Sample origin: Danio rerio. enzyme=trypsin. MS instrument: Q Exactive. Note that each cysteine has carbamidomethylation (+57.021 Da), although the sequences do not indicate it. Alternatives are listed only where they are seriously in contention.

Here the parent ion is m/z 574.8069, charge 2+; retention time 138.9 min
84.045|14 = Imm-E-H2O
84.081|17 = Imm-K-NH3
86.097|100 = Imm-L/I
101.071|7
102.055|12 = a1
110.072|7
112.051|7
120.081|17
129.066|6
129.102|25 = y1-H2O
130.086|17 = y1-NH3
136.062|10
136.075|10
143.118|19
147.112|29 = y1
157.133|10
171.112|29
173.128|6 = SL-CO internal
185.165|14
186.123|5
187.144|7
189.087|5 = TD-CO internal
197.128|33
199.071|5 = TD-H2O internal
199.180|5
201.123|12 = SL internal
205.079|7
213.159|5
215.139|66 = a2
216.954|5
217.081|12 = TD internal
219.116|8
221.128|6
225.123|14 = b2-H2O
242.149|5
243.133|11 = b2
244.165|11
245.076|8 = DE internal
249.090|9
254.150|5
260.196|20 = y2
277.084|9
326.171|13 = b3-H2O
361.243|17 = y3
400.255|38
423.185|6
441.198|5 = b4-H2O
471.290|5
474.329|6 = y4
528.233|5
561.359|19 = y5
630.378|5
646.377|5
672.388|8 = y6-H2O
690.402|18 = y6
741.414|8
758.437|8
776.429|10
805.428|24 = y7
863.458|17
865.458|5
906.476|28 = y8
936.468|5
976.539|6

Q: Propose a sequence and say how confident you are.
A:
1. ELTDESLTLK, probability 99%
Likely also present: VALSGTFAPGVK (2+, m/z 573.83): b2 171.112, y4 400.255, y5 471.290, y8 776.429, y9 863.458, y10 976.539